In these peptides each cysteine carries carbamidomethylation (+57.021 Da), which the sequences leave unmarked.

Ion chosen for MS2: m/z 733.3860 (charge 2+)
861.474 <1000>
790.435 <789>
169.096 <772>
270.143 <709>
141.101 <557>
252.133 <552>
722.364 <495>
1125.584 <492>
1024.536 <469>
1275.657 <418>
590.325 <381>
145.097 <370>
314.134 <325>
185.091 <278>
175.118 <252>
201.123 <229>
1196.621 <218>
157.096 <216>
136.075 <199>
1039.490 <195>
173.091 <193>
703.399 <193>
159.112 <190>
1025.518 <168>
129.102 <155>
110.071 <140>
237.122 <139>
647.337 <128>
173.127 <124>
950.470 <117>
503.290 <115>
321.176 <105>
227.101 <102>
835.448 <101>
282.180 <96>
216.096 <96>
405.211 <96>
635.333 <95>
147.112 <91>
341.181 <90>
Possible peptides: {"TAPATYASLSTVQR": 0.99}
Elemental formula: C63H104N18O22 | Bond coverage: 10 of 13 | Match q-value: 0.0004 | Source protein: Cub1 protein (DASC09_050310, A0AAV5QSK2) | Precursor neutral mass: 1464.757 Da
Explained peaks: [(136.075, "imm(Y)"), (141.101, "int(AP-CO)"), (145.097, "a2"), (169.096, "int(AP)"), (173.091, "b2"), (173.127, "int(SL-CO)"), (175.118, "y1"), (201.123, "int(SL)"), (252.133, "b3-H2O"), (270.143, "b3"), (341.181, "b4"), (503.290, "y4"), (590.325, "y5"), (647.337, "y12 2+"), (703.399, "y6"), (790.435, "y7"), (861.474, "y8"), (1024.536, "y9"), (1125.584, "y10"), (1196.621, "y11"), (1275.657, "y12-H2O")]

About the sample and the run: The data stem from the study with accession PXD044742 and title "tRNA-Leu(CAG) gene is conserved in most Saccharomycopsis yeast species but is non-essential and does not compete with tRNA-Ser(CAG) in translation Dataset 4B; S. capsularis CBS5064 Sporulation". Material from Saccharomycopsis capsularis was analysed. Sample conditions: strain: CBS 5064; material: cells; treatment: sporulation conditions; medium: YM agar; time: 24 days at 25 °C. The peptides result from digestion with trypsin. Instrument for these spectra: Q Exactive. Where isotope peaks gave a fragment's charge, it was converted to its singly charged m/z.